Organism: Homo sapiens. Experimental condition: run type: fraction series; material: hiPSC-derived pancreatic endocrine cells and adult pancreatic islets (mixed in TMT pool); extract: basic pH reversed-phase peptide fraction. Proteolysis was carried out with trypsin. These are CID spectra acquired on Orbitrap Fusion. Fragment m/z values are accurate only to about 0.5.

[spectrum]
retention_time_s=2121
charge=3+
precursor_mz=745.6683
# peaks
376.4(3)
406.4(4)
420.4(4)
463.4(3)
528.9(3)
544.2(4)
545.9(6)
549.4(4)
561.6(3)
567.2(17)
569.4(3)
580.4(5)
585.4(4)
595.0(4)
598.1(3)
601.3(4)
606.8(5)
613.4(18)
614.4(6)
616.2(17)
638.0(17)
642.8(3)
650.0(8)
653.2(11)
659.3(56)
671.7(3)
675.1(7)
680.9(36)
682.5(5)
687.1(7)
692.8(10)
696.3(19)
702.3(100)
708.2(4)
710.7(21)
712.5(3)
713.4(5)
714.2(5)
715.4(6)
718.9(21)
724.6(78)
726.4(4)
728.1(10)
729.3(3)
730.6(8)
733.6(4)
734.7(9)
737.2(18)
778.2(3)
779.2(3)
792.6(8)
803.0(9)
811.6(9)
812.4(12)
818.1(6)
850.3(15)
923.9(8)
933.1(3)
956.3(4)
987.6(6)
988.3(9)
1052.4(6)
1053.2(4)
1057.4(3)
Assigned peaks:
b3+	613.4
b8++	601.3
b12++	792.6
b13++	850.3
b13+++	567.2
b14+++	616.2
b15++	988.3
b15+++	659.3
b16+++	702.3
y14-H2O++	803.0
a3+	585.4
b3+ M+1	614.4
Sequence: (tmt)-VM(ox)HPETM(ox)NTSGHDFEEL
Probability: 90%
PTMs: a TMT 6/10/11-plex tag on the N-terminus, oxidation on M2 and oxidation on M7; Calculated monoisotopic mass: 2233.9823 Da; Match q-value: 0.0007; Species: Homo sapiens; Neutral mass: 2233.983 Da; Stretches of unproven order: V1-H3, P4-N8, T9-H12